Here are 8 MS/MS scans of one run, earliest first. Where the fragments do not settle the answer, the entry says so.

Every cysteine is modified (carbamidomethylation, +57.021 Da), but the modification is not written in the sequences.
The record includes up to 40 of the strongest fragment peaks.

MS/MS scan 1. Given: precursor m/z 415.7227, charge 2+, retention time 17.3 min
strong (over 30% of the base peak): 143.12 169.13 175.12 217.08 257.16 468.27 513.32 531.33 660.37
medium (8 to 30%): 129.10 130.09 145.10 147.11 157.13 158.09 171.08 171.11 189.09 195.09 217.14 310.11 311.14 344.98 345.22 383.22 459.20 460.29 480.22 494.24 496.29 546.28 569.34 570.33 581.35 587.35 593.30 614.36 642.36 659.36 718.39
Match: TDTPAGLR (98%)
Precursor error: +1.8 ppm | Cleavages seen: 4 of 7 | Measured neutral mass: 829.431 Da | Order not fixed by the main ion series: T1-D2, P4-A5, G6-L7
Assignments:
513.32	y5
175.12	y1
217.08	b2
257.16	y5²⁺
614.36	y6
189.09	a2
345.22	y3
158.09	y1-NH3
496.29	y5-NH3
Probable co-eluting peptide: ALHGDVAIGHVR (3+, m/z 415.57): y4 468.27, b5 494.24, y5 581.35, b6 593.30

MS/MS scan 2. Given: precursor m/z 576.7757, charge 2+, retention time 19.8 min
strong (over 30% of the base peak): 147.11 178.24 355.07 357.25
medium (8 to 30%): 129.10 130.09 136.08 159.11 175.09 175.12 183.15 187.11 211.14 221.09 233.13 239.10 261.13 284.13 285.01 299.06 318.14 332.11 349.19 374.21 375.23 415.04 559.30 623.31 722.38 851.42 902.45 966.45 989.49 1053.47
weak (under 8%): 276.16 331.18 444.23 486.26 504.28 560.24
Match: VSDEVTM(+15.99)VEK (99%)
Precursor error: -1.0 ppm | Cleavages seen: 8 of 9 | Measured neutral mass: 1151.537 Da | Order not fixed by the main ion series: T6-M7
Assignments:
147.11	y1
1053.47	y9
623.31	y5
129.10	y1-H2O
966.45	y8
159.11	a2
187.11	b2
722.38	y6
332.11	int. SDE
851.42	y7
375.23	y3
130.09	y1-NH3
284.13	b3-H2O
276.16	y2

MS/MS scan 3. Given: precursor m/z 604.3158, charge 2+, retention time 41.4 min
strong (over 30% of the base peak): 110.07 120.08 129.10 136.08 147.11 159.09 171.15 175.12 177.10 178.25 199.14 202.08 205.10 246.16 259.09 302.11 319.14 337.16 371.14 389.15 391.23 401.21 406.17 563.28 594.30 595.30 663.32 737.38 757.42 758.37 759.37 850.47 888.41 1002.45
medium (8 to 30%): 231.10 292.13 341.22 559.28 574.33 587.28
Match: EEVLYQEAVK (99%)
Precursor error: +3.2 ppm | Cleavages seen: 5 of 9 | Measured neutral mass: 1206.617 Da | Order not fixed by the main ion series: Q6-V9
Assignments:
737.38	y6
595.30	precursor-H2O²⁺
850.47	y7
136.08	imm Y
129.10	y1-H2O
147.11	y1
259.09	b2
574.33	y5
231.10	a2

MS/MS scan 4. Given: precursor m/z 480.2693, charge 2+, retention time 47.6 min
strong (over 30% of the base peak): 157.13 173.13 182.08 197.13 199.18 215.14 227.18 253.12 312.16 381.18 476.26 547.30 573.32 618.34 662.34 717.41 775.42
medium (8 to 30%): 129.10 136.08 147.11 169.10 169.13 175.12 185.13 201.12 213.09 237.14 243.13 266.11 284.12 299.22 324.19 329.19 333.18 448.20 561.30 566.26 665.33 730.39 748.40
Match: EIVAAFGPR (99%)
Precursor error: +0.4 ppm | Cleavages seen: 6 of 8 | Measured neutral mass: 958.524 Da | Order not fixed by the main ion series: E1-I2, G7-P8
Assignments:
618.34	y6
717.41	y7
215.14	a2
547.30	y5
476.26	y4
324.19	b3-H2O
243.13	b2
329.19	y3
175.12	y1
Probable co-eluting peptide: ALLTLDGEK (2+, m/z 480.27): y1 147.11, b2 185.13, y3 333.18, y4 448.20, y6 662.34, y7 775.42

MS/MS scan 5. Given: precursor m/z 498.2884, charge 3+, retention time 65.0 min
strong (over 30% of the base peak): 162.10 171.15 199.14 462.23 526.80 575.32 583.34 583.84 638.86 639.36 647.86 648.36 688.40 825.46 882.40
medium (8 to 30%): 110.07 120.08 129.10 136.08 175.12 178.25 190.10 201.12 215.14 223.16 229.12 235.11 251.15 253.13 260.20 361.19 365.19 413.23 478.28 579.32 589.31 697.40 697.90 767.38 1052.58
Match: VVELGGLHIIGTER (99%)
Precursor error: +1.6 ppm | Cleavages seen: 9 of 13 | Measured neutral mass: 1491.843 Da | Order not fixed by the main ion series: G5-L7, G11-E13
Assignments:
171.15	a2
575.32	y5
648.36	y12²⁺ M+1
688.40	y6
639.36	y12-H2O²⁺ M+1
647.86	y12²⁺
526.80	y10²⁺
825.46	y7
638.86	y12-H2O²⁺
199.14	b2
583.84	y11²⁺ M+1
583.34	y11²⁺
462.23	y4
413.23	y7²⁺
175.12	y1
110.07	imm H
1052.58	y10
229.12	int. VE
251.15	int. LH
697.90	y13²⁺ M+1
201.12	int. VE-CO
697.40	y13²⁺
365.19	int. GGLH
223.16	int. LH-CO

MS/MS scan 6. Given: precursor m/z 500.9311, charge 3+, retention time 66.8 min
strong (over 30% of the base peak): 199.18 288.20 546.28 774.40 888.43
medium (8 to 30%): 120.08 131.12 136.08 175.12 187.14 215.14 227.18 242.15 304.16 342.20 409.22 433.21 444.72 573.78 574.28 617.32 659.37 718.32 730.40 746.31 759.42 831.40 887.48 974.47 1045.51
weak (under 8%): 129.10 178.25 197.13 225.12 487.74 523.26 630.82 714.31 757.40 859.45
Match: LQLTADELAHFSR (99%)
Precursor error: -1.2 ppm | Cleavages seen: 10 of 12 | Measured neutral mass: 1499.771 Da | Order not fixed by the main ion series: L1-Q2, F11-S12
Assignments:
546.28	y4
175.12	y1
617.32	y5
242.15	b2
1045.51	y9
974.47	y8
120.08	imm F
730.40	y6
574.28	y10²⁺ M+1
409.22	y3
573.78	y10²⁺
523.26	y9²⁺
225.12	b2-NH3
859.45	y7
487.74	y8²⁺
Probable co-eluting peptide: LLDLIEER (2+, m/z 500.79): b2 227.18, y2 304.16, b3 342.20, y3 433.21, y5 659.37, y6 774.40, y7 887.48

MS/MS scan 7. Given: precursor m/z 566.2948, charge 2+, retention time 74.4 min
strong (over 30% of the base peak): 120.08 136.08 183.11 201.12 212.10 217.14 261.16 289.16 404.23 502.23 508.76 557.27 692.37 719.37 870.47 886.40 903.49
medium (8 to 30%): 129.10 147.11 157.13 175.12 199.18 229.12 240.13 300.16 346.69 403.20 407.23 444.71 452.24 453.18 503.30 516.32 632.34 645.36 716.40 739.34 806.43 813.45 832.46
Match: DLPNPFTATR (90%)
Precursor error: +2.7 ppm | Cleavages seen: 3 of 9 | Measured neutral mass: 1130.575 Da | Order not fixed by the main ion series: D1-L2, P3-N4, P5-T9
Assignments:
201.12	a2
692.37	y6
120.08	imm F
289.16	y5-H2O²⁺
175.12	y1
229.12	b2
346.69	y6²⁺
452.24	y8²⁺

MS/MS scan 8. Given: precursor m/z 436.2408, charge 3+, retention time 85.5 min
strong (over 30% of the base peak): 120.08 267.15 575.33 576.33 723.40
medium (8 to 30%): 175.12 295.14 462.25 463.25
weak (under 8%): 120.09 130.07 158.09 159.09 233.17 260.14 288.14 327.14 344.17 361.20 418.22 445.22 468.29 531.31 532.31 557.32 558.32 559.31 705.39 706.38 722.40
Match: ATFYVWAPVPR (60%)
Measured neutral mass: 1305.701 Da
Assignments:
120.08	imm F
175.12	y1
159.09	imm W
468.29	y4
158.09	y1-NH3

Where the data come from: The sample comes from Moorella thermoacetica ATCC 39073. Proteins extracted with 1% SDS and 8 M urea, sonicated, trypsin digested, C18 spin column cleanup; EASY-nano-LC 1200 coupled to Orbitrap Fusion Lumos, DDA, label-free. Conditions of this sample: strain: ATCC 39073. Enzymatic digestion was performed using trypsin. Fragmentation: HCD; instrument: Orbitrap Fusion Lumos.